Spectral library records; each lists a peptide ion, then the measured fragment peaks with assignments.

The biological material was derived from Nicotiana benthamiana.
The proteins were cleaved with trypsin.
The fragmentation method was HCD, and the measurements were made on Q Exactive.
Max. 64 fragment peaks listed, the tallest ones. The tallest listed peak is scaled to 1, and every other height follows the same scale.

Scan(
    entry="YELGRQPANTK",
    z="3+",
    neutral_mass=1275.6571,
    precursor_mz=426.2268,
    mz=[155.082, 169.097, 173.128, 175.119, 186.124, 187.144, 197.128, 202.086, 204.134, 215.139, 221.128, 230.149, 244.166, 247.108, 248.160, 258.147, 265.118, 283.140, 293.113, 308.808, 318.791, 325.812, 326.819, 327.215, 331.844, 332.856, 336.802, 345.178, 354.814, 362.206, 381.799, 436.240, 438.246, 444.247, 451.268, 455.271, 483.780, 484.272, 492.782, 530.292, 548.298, 557.303, 566.302, 573.302, 580.311, 584.315, 623.364, 624.334, 681.359, 724.390, 725.380, 729.426, 734.396, 737.405, 752.406, 810.457, 838.451, 848.438, 854.451, 855.465, 856.466, 866.448, 871.471, 967.500],
    height=[0.05, 0.04, 0.06, 0.20, 0.04, 0.12, 0.05, 0.12, 0.05, 0.12, 0.05, 0.09, 0.04, 0.04, 0.23, 0.04, 0.66, 0.05, 0.25, 0.05, 0.14, 0.05, 0.05, 0.07, 0.08, 0.05, 0.39, 0.04, 0.06, 0.07, 0.08, 0.23, 0.05, 0.05, 0.07, 0.08, 0.08, 0.15, 1.00, 0.16, 0.23, 0.58, 0.08, 0.06, 0.04, 0.05, 0.13, 0.05, 0.05, 0.06, 0.05, 0.05, 0.06, 0.20, 0.10, 0.06, 0.07, 0.05, 0.07, 0.04, 0.05, 0.12, 0.07, 0.05],
    ion=["", "internal PA", "", "", "", "", "", "", "", "", "", "y2-H2O", "", "", "y2", "", "a2", "internal PAN", "b2", "", "", "", "", "internal LGR", "", "", "", "y3-NH3", "", "y3", "", "y8^2", "", "", "", "internal LGRQ", "y9-H2O^2", "y9-NH3^2", "y9^2", "y5", "y10-H2O^2", "y10^2", "", "", "", "", "", "", "", "", "", "", "", "", "", "", "", "", "y8-NH3", "", "", "", "y8", ""]
)
Conf.: firm

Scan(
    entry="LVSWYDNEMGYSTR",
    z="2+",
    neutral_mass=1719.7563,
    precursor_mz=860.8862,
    mz=[157.133, 159.091, 171.112, 172.071, 175.118, 185.128, 185.164, 187.086, 187.106, 212.102, 213.159, 215.139, 226.117, 228.132, 232.141, 235.074, 246.123, 272.125, 274.119, 282.181, 300.160, 300.190, 311.170, 318.093, 333.188, 363.198, 437.180, 442.229, 458.278, 468.260, 526.262, 583.283, 702.787, 714.324, 718.371, 791.399, 795.289, 800.417, 843.363, 845.410, 904.471, 957.404, 960.444, 965.486, 1055.406, 1067.536, 1068.552, 1072.435, 1075.466, 1160.563, 1162.566, 1163.568, 1180.608, 1181.634, 1218.507, 1235.498, 1247.599, 1337.575, 1421.576, 1422.579, 1433.699, 1451.743, 1490.623, 1508.609],
    height=[0.05, 0.40, 0.08, 0.05, 0.19, 0.05, 0.75, 0.11, 0.06, 0.05, 0.48, 0.07, 0.04, 0.05, 0.06, 0.06, 0.33, 0.05, 0.40, 0.08, 0.04, 0.24, 0.07, 0.06, 0.05, 0.21, 0.10, 0.05, 0.08, 0.07, 0.13, 0.42, 0.05, 0.38, 0.05, 0.08, 0.05, 0.07, 0.26, 0.05, 0.07, 0.47, 0.09, 0.10, 0.04, 0.15, 0.07, 0.90, 0.08, 0.21, 0.07, 0.14, 0.12, 0.05, 0.07, 1.00, 0.08, 0.04, 0.20, 0.22, 0.08, 0.07, 0.08, 0.71],
    ion=["", "imm. W", "", "", "y1", "", "a2", "", "internal VS", "", "b2", "", "", "", "", "", "internal SW-CO", "", "internal SW", "b3-H2O", "", "b3", "", "", "", "y3", "internal SWY", "", "", "b4-H2O", "y4", "y5", "", "y6", "", "", "", "", "y7", "", "", "y8", "", "", "y9-NH3", "", "", "y9", "", "", "", "", "", "", "", "y10", "", "", "y11", "y11 M+1", "", "", "", "y12"]
)
Conf.: firm